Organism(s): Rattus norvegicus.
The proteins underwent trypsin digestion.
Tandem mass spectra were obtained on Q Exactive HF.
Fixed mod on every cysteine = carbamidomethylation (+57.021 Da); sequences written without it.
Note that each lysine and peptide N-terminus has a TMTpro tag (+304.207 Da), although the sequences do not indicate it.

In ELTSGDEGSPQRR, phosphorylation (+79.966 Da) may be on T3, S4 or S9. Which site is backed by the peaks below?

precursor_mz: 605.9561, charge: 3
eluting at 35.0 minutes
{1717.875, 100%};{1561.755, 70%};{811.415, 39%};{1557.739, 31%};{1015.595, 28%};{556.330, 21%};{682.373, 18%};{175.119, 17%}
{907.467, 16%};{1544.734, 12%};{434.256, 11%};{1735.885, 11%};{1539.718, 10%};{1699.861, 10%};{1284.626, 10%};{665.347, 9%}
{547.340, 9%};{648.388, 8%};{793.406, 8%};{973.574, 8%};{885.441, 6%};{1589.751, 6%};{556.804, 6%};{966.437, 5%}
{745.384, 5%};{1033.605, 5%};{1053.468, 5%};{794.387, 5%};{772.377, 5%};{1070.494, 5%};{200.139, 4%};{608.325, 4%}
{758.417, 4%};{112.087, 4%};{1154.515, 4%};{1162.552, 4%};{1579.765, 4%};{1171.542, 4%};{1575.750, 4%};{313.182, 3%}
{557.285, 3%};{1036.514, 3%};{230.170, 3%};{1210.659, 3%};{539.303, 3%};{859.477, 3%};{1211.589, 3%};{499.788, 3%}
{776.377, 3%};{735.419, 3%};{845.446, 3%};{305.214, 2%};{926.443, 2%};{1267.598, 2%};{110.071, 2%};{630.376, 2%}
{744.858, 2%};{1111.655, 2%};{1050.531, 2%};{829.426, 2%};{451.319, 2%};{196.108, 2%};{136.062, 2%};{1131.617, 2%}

b4 at 735.419, b6 at 907.467 and b7 at 1036.514 can be matched with the modification on S9, but not with it on S4. The modification must be on S9, not on T3, to fit b3 at 648.388, b6 at 907.467 and b7 at 1036.514. The site turns out to be S9: ELTSGDEGS[Phospho]PQRR.

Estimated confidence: confident, 99%
Assigned peaks: immonium R-NH3 at 112.087 | y1 at 175.119 | cleaved tag at 305.214 | y5-H3PO4++ at 313.182 | b1 at 434.256 | y4-NH3 at 539.303 | b2 at 547.340 | y4 at 556.330 | b3-H2O at 630.376 | b3 at 648.388 | y6-H3PO4 at 682.373 | b4 at 735.419 | y7-H3PO4 at 811.415 | b6 at 907.467 | y8-H3PO4 at 926.443 | b7 at 1036.514 | y10-H3PO4 at 1070.494 | b9-H3PO4 at 1162.552 | y11-H3PO4 at 1171.542 | y12-H3PO4 at 1284.626